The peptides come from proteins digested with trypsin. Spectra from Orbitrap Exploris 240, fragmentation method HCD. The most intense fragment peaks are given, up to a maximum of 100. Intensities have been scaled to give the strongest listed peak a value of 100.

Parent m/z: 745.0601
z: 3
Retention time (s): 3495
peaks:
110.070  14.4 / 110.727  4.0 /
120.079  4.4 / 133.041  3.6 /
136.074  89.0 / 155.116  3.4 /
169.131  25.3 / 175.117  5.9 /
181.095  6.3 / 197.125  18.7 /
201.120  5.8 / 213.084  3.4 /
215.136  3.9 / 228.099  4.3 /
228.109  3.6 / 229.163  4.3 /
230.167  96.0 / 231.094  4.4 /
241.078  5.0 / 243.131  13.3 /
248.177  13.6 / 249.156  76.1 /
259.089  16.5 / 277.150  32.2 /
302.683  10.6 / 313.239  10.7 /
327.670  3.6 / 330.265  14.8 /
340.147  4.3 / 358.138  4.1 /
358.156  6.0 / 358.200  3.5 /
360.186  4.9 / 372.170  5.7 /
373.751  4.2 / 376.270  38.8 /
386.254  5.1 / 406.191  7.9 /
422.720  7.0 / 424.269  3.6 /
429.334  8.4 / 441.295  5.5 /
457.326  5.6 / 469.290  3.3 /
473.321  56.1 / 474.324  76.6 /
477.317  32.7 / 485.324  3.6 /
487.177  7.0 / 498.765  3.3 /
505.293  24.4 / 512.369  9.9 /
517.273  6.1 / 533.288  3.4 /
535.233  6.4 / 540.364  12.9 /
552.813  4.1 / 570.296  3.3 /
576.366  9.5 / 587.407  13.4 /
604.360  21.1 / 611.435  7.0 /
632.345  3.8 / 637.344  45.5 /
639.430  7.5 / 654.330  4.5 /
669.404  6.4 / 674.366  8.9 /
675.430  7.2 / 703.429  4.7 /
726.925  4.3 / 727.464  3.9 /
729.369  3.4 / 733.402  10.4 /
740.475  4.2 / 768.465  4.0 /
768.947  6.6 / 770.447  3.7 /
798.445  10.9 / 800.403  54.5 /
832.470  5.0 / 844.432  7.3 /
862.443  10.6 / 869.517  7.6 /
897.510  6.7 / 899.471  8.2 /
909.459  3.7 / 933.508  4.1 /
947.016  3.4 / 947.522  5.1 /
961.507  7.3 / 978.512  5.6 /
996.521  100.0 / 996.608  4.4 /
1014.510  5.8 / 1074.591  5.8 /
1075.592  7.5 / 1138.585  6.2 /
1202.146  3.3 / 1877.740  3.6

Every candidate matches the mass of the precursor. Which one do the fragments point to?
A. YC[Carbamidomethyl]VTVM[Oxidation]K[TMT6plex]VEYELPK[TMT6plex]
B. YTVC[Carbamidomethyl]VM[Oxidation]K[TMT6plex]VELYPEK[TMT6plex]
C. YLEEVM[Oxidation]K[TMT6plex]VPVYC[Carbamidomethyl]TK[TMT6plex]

Which one? C, YLEEVM[Oxidation]K[TMT6plex]VPVYC[Carbamidomethyl]TK[TMT6plex]. Matched fragment ions of the b and y series: 2 for A, 1 for B and 12 for C.

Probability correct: 99%
Ions assigned: y1 376.270; y2 477.317; y3 637.344; y4 800.403; y5 899.471; y6 996.521; y6++ 498.765; y8++ 726.925; b2 277.150; b3 406.191; b4 535.233; b7 1138.585; y6-H2O 978.512; b7-CH4SO 1074.591; a2 249.156; internal EEV-H2O 340.147; internal EEV 358.156; internal PVY 360.186; internal LEE 372.170; internal VM[Oxidation]K[TMT6plex] 604.360; internal VM[Oxidation]K[TMT6plex]V 703.429; internal EVM[Oxidation]K[TMT6plex] 733.402; immonium C(cam) 133.041; immonium Y 136.074; tag ion 230.167; b7-CH4SO iso1 1075.592